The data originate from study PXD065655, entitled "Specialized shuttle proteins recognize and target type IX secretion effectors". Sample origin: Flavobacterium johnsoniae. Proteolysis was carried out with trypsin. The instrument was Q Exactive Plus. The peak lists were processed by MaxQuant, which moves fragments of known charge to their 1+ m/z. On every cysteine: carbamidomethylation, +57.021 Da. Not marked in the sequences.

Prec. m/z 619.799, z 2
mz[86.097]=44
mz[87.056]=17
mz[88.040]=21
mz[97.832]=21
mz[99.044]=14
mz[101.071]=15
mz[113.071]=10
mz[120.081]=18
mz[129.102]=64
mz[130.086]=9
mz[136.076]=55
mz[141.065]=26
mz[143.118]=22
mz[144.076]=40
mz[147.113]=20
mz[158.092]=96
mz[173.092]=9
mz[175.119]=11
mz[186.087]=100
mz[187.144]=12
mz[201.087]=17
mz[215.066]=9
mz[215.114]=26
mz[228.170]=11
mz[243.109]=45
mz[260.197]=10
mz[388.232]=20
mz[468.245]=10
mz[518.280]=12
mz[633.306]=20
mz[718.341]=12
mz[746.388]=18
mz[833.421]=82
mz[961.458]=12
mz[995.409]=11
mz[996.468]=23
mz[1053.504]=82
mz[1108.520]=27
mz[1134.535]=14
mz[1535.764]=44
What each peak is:
y1+: 147.113
y2+: 260.197
y4+: 518.280
y5+: 633.306
y6+: 746.388
y7+: 833.421
y9+: 1053.504
b2+: 186.087
b3+: 243.109
y1-H2O+: 129.102
y1-NH3+: 130.086
a1+: 87.056
a2+: 158.092
a3+: 215.114
L/I immonium: 86.097
D immonium: 88.040
Y immonium: 136.076
Proposed peptide: NAGYSIDEELK (prob. 99%)
Molecular formula: C53H83N13O21
Theoretical neutral mass: 1237.5826 Da
Explained intensity: 64%
Bonds covered: 8 of 10
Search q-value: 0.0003
From protein: Beta-glucosidase (SAMN05444388_104193, A0A1M5MJ24)
Protein positions: 461-471
Order taken from the database: N1-A2